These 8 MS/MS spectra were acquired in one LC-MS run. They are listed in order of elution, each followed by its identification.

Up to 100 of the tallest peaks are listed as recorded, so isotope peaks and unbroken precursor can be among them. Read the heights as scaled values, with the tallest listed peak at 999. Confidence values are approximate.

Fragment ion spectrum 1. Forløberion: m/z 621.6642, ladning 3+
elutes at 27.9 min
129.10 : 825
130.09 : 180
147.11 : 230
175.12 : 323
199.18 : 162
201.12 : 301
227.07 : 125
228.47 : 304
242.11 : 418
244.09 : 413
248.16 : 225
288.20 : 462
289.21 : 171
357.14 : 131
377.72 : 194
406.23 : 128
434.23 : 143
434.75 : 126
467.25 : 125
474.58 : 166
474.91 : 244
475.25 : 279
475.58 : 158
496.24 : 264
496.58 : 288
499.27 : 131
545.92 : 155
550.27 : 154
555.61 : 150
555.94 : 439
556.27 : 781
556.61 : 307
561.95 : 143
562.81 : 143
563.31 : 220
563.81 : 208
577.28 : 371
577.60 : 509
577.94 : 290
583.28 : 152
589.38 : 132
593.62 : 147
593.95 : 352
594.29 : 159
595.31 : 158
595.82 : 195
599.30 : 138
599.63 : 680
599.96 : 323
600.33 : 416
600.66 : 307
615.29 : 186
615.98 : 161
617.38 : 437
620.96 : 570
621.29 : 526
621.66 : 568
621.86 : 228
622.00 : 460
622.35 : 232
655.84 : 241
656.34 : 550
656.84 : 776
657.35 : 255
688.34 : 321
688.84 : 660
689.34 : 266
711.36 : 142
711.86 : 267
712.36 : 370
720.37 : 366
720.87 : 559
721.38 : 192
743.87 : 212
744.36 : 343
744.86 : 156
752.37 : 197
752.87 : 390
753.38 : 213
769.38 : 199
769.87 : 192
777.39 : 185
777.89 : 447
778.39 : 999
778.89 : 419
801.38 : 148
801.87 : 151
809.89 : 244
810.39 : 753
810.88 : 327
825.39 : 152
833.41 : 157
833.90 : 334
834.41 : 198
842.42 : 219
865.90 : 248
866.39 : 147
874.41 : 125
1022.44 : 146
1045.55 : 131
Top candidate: RYLAIHGM[Oxidation]ETLKGETK 90%
Error: -0.7 ppm | Order not shown by the fragments: R1-I5, M8-E14
Peak labels: 147.11 y1, 248.16 y2, 617.38 b5, 377.72 b6^2, 406.23 b7^2, 129.10 y1-18, 130.09 y1-17, 1045.55 y10-64, 589.38 a5, 600.33 p-64^3, 621.66 p^3, 600.66 p-64^3 isotope, 622.00 p^3 isotope

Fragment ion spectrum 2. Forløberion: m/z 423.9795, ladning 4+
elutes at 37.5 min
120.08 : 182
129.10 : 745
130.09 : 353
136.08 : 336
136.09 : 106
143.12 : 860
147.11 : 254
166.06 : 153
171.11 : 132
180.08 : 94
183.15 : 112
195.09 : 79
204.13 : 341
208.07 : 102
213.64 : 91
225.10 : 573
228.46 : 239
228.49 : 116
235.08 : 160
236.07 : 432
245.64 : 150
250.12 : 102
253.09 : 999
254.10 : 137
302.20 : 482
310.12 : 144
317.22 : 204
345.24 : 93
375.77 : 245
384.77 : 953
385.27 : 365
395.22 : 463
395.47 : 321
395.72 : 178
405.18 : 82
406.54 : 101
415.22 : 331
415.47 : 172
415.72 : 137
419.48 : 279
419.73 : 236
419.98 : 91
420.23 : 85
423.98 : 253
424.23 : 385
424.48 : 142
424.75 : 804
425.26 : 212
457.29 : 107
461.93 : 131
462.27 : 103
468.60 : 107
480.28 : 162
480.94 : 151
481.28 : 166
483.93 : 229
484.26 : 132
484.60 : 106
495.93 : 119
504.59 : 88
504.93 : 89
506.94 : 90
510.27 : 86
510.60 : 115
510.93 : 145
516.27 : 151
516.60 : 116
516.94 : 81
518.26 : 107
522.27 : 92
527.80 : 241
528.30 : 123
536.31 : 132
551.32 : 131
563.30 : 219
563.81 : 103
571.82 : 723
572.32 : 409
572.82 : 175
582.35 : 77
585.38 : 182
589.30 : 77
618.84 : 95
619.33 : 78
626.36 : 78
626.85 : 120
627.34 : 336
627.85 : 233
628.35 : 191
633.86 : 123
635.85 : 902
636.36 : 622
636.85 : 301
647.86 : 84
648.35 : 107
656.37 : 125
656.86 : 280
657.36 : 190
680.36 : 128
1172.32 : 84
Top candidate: DHGLQAPRADRILCK 99%
Error: -0.0 ppm | Order not shown by the fragments: P7-R11
Peak labels: 147.11 y1, 250.12 y2, 536.31 y9^2, 571.82 y10^2, 635.85 y11^2, 461.93 y12^3, 480.94 y13^3, 395.22 y14^4, 253.09 b2, 310.12 b3, 406.54 b11^3, 516.27 b14^3, 129.10 y1-18, 130.09 y1-17, 527.80 y9-17^2, 626.85 y11-18^2, 627.34 y11-17^2, 235.08 b2-18, 225.10 a2, 419.48 p-18^4, 419.73 p-17^4, 423.98 p^4, 254.10 b2 isotope, 395.47 y14^4 isotope, 395.72 y14^4 2nd isotope, 419.98 p-17^4 isotope, 420.23 p-17^4 2nd isotope, 424.23 p^4 isotope, 424.48 p^4 2nd isotope, 462.27 y12^3 isotope, 481.28 y13^3 isotope, 516.60 b14^3 isotope, 516.94 b14^3 2nd isotope, 528.30 y9-17^2 isotope, 572.32 y10^2 isotope, 572.82 y10^2 2nd isotope, 627.85 y11-17^2 isotope, 636.36 y11^2 isotope, 636.85 y11^2 2nd isotope
Apparently also in the isolation window: M[Oxidation]KEIAEAYLGK, 3+, precursor 423.56. Ions: 204.13 y2, 317.22 y3, 405.18 b3, 480.28 y4, 518.26 b4, 551.32 y5, 589.30 b5, 680.36 y6

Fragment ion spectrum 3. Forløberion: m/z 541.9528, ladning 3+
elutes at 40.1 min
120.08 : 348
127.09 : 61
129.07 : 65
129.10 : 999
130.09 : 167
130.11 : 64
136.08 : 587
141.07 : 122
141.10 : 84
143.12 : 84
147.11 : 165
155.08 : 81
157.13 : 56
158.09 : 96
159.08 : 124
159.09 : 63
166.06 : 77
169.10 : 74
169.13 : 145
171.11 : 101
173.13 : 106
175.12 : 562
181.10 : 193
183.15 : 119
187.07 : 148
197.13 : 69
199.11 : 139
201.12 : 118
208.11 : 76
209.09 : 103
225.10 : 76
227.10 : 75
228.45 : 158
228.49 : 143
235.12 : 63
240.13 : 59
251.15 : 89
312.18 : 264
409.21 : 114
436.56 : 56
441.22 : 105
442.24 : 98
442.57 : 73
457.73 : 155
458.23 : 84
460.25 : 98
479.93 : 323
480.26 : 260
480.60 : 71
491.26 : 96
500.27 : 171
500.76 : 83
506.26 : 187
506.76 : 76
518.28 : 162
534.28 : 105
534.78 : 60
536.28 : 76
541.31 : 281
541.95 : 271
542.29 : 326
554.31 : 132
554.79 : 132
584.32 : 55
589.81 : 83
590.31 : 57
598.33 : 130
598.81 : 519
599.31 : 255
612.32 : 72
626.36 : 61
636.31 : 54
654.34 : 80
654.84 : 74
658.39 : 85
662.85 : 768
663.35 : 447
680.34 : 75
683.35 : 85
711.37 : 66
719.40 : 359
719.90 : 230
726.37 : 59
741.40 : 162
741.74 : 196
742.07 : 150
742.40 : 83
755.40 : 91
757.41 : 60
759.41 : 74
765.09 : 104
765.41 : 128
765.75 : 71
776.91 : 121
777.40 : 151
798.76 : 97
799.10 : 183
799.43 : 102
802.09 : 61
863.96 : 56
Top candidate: ADLKERVEELEHR 99%
Error: -0.7 ppm | Order not shown by the fragments: E5-E8
Peak labels: 175.12 y1, 312.18 y2, 441.22 y3, 554.31 y4, 683.35 y5, 598.81 y9^2, 662.85 y10^2, 442.24 y10^3, 719.40 y11^2, 479.93 y11^3, 776.91 y12^2, 518.28 y12^3, 187.07 b2, 158.09 y1-17, 589.81 y9-18^2, 654.34 y10-17^2, 159.08 a2, 536.28 p-17^3, 541.95 p^3, 442.57 y10^3 isotope, 480.26 y11^3 isotope, 480.60 y11^3 2nd isotope, 542.29 p^3 isotope, 590.31 y9-18^2 isotope, 599.31 y9^2 isotope, 654.84 y10-17^2 isotope, 663.35 y10^2 isotope, 719.90 y11^2 isotope, 777.40 y12^2 isotope

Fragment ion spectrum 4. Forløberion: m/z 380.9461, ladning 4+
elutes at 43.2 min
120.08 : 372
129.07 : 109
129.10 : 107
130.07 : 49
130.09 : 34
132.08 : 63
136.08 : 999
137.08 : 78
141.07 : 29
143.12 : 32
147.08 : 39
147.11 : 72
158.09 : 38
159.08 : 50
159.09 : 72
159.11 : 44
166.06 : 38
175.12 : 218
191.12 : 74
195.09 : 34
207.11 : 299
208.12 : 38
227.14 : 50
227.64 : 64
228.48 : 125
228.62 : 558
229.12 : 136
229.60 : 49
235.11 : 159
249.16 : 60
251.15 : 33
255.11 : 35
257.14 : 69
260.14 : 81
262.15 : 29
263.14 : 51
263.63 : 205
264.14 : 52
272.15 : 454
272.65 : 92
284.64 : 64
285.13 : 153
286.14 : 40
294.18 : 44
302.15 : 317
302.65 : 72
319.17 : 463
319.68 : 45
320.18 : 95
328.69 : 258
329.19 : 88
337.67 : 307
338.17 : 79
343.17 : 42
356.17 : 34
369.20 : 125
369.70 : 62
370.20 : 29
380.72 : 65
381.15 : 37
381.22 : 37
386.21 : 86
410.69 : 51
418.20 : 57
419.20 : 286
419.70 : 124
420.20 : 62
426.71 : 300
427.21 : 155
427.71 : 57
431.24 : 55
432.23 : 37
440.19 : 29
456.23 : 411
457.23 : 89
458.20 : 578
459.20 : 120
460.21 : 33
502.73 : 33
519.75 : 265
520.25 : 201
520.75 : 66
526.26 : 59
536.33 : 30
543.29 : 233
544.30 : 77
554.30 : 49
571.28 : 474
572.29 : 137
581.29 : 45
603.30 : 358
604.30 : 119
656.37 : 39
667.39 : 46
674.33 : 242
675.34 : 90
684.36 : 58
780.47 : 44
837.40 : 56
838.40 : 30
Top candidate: GERDLIYAFHGSR 99%
Error: +1.4 ppm | Order not shown by the fragments: G1-R3
Peak labels: 175.12 y1, 262.15 y2, 319.17 y3, 456.23 y4, 228.62 y4^2, 603.30 y5, 302.15 y5^2, 674.33 y6, 337.67 y6^2, 837.40 y7, 419.20 y7^2, 343.17 b3, 458.20 b4, 229.60 b4^2, 571.28 b5, 286.14 b5^2, 684.36 b6, 158.09 y1-17, 410.69 y7-17^2, 581.29 y10-17^2, 440.19 b4-18, 159.08 a2, 543.29 a5, 656.37 a6, 195.09 int. HG, 207.11 int. YA-28, 235.11 int. YA, 257.14 int. FH-28, 285.13 int. FH, 356.17 int. AFH, 120.08 imm. F, 136.08 imm. Y, 137.08 imm. Y isotope, 208.12 int. YA-28 isotope, 229.12 y4^2 isotope, 302.65 y5^2 isotope, 320.18 y3 isotope, 338.17 y6^2 isotope, 419.70 y7^2 isotope, 420.20 y7^2 2nd isotope, 457.23 y4 isotope, 459.20 b4 isotope, 572.29 b5 isotope, 604.30 y5 isotope, 675.34 y6 isotope, 838.40 y7 isotope

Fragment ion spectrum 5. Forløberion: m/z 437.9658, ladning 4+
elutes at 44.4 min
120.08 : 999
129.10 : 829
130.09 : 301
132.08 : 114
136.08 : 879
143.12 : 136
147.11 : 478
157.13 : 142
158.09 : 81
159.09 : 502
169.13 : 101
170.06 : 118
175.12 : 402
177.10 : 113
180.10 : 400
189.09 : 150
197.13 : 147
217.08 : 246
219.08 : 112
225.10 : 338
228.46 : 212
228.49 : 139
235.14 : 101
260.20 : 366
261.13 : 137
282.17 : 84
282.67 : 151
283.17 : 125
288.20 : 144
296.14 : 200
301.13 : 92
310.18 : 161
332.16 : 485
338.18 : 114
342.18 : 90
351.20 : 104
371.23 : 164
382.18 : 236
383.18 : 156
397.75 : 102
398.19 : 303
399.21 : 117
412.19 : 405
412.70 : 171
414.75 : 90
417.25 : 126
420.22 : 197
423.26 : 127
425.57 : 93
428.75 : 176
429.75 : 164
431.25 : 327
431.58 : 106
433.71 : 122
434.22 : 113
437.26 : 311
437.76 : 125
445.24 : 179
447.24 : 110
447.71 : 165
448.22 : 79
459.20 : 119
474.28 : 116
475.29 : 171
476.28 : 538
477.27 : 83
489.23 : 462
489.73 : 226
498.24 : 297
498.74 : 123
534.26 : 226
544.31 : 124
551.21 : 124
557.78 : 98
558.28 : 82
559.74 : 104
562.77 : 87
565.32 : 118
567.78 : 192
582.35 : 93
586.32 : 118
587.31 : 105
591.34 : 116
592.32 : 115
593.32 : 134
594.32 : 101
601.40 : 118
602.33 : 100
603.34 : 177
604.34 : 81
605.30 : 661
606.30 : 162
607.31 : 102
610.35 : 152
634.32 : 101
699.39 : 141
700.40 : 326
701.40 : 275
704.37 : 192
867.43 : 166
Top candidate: AGWKENHATFMSELK 99%
Error: -0.6 ppm | Order not shown by the fragments: A1-H7, F10-M11, S12-E13
Peak labels: 147.11 y1, 260.20 y2, 476.28 y4, 412.19 b7^2, 447.71 b8^2, 498.24 b9^2, 129.10 y1-18, 130.09 y1-17, 371.23 y3-18, 489.23 b9-18^2, 562.77 b10-18^2, 433.71 p-17^4, 120.08 imm. F, 159.09 imm. W, 412.70 b7^2 isotope, 448.22 b8^2 isotope, 489.73 b9-18^2 isotope
Apparently also in the isolation window: LM[Oxidation]ALYVASHYK, 3+, precursor 437.90. Ions: 261.13 b2, 310.18 y2, 332.16 b3, 445.24 b4, 447.24 y3, 605.30 y5, 704.37 y6, 867.43 y7

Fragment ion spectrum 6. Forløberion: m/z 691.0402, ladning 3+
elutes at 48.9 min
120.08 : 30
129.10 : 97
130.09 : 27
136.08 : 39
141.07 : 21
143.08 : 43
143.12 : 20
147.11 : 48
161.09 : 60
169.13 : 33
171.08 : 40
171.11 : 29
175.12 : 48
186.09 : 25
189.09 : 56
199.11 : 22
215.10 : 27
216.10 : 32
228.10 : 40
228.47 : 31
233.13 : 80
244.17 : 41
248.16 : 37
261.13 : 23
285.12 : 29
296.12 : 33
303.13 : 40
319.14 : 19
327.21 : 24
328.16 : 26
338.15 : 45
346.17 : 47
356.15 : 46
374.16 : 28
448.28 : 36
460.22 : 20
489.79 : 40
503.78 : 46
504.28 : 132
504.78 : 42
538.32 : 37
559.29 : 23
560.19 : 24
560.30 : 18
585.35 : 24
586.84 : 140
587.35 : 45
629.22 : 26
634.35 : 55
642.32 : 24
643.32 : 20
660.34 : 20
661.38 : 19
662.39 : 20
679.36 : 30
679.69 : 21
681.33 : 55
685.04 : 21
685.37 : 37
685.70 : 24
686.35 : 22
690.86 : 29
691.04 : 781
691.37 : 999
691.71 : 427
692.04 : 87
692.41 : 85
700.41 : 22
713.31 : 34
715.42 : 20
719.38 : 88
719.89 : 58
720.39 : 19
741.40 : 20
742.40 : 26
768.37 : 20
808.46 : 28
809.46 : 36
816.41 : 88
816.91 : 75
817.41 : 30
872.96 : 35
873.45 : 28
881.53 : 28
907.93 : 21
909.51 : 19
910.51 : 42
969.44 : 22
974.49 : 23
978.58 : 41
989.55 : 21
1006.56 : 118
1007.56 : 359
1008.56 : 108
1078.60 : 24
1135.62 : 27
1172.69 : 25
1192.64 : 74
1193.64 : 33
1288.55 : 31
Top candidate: GIRIPYPGRSPQDLASTSR 99%
Error: +0.8 ppm | Order not shown by the fragments: G1-I2, P5-Y6, P7-S10, P11-D13, L14-S18
Peak labels: 175.12 y1, 634.35 y6, 974.49 y9, 686.35 y13^2, 816.41 y15^2, 872.96 y16^2, 171.11 b2, 327.21 b3, 700.41 b6, 719.38 b13^2, 346.17 y3-17, 143.12 a2, 685.04 p-18^3, 685.37 p-17^3, 691.04 p^3, 136.08 imm. Y, 685.70 p-17^3 isotope, 691.37 p^3 isotope, 691.71 p^3 2nd isotope, 692.04 p^3 3rd isotope, 719.89 b13^2 isotope, 720.39 b13^2 2nd isotope, 816.91 y15^2 isotope, 817.41 y15^2 2nd isotope
Apparently also in the isolation window: STGGAPTFNVTVTK, 2+, precursor 690.36. Ions: 147.11 y1, 189.09 b2, 248.16 y2, 303.13 b4, 448.28 y4, 808.46 y7, 909.51 y8, 1006.56 y9

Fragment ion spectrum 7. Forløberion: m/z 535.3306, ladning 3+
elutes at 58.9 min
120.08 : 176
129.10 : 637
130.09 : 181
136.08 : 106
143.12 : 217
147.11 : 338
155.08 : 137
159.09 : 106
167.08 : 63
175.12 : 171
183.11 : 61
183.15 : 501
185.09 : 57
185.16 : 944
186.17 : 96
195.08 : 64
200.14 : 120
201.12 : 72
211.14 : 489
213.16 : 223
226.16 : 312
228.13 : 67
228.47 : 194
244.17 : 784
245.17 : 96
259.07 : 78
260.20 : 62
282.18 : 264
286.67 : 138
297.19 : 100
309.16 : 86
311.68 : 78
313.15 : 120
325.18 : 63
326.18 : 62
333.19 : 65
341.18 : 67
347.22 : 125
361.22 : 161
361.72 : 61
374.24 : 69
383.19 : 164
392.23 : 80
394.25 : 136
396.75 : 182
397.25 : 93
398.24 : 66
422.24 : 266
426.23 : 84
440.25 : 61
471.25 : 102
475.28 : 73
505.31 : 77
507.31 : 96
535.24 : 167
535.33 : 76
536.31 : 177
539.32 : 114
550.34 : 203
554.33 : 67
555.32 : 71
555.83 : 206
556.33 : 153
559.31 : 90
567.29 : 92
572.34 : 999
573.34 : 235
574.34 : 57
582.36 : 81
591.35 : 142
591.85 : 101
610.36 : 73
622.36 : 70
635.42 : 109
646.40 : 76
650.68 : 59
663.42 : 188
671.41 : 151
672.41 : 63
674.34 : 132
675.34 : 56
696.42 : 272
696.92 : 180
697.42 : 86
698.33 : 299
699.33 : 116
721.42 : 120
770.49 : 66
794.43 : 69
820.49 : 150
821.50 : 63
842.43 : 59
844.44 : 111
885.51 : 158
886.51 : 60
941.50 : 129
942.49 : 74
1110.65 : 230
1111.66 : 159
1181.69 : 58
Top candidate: VIPLAPKDVVPTNLK 99%
Error: -0.6 ppm | Order not shown by the fragments: V1-I2, P3-L4, D8-V9
Peak labels: 147.11 y1, 260.20 y2, 374.24 y3, 475.28 y4, 572.34 y5, 286.67 y5^2, 671.41 y6, 885.51 y8, 507.31 y9^2, 1110.65 y10, 555.83 y10^2, 1181.69 y11, 591.35 y11^2, 696.42 y13^2, 213.16 b2, 129.10 y1-18, 130.09 y1-17, 554.33 y5-18, 555.32 y5-17, 185.16 a2, 535.33 p^3, 282.18 int. PLA, 297.19 int. APK, 313.15 int. PTN, 341.18 int. PKD, 426.23 int. PTNL, 440.25 int. PKDV, 539.32 int. PKDVV, 622.36 int. PLAPKD, 186.17 a2 isotope, 556.33 y10^2 isotope, 573.34 y5 isotope, 574.34 y5 2nd isotope, 591.85 y11^2 isotope, 696.92 y13^2 isotope, 886.51 y8 isotope, 1111.66 y10 isotope
Apparently also in the isolation window: KLPPGGIPGIDLSDPK, 3+, precursor 535.31. Ions: 244.17 y2, 550.34 b6, 559.31 y5, 663.42 b7, 674.34 y6, 844.44 y8, 941.50 y9

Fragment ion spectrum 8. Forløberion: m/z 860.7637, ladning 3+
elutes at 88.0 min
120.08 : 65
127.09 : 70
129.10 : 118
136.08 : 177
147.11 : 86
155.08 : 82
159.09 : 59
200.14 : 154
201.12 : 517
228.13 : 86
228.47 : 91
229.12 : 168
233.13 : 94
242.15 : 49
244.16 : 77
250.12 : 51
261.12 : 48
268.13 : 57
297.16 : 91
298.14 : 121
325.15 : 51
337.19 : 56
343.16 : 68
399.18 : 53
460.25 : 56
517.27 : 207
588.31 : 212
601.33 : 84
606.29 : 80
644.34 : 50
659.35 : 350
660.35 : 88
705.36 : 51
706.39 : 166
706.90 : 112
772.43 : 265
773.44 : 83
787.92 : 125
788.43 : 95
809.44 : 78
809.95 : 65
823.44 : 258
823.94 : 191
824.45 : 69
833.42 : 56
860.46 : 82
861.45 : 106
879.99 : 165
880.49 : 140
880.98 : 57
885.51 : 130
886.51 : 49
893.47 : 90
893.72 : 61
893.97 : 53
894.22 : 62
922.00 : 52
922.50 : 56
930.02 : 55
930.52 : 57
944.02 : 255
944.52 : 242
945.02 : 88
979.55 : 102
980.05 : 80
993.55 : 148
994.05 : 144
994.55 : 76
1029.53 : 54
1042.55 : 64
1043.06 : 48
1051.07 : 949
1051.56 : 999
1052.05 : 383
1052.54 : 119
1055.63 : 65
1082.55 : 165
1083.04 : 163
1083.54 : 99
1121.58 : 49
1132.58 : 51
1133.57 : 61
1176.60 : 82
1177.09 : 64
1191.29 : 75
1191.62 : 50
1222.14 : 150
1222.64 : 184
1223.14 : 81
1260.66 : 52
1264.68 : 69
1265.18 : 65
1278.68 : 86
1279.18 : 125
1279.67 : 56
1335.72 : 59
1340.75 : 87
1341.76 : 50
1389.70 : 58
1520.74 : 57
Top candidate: DLSTPAQYALMEKDALQVAQEMK 99%
Error: +3.2 ppm | Order not shown by the fragments: D1-L2, S3-T4, P5-L10, D14-L16, Q20-M22
Peak labels: 147.11 y1, 268.13 y4^2, 606.29 y5, 705.36 y6, 833.42 y7, 1132.58 y10, 1260.66 y11, 1389.70 y12, 1520.74 y13, 1082.55 y19^2, 229.12 b2, 129.10 y1-18, 261.12 y2-17, 298.14 b3-18, 399.18 b4-18, 201.12 a2, 297.16 int. PAQ, 644.34 int. PAQYAL, 136.08 imm. Y

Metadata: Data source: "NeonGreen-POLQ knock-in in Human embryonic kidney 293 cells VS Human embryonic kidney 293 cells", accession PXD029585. The biological material was derived from Homo sapiens. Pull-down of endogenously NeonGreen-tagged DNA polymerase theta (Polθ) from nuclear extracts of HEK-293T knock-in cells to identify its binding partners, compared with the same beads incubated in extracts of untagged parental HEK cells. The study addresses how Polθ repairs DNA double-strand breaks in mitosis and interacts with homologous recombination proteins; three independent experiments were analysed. Recorded for this sample: strain: HEK-293T; material: nuclear extract; extract: mNeonGreen-Trap immunoprecipitation. Digestion: trypsin. Fragment spectra were generated by HCD and measured on Orbitrap Exploris 480.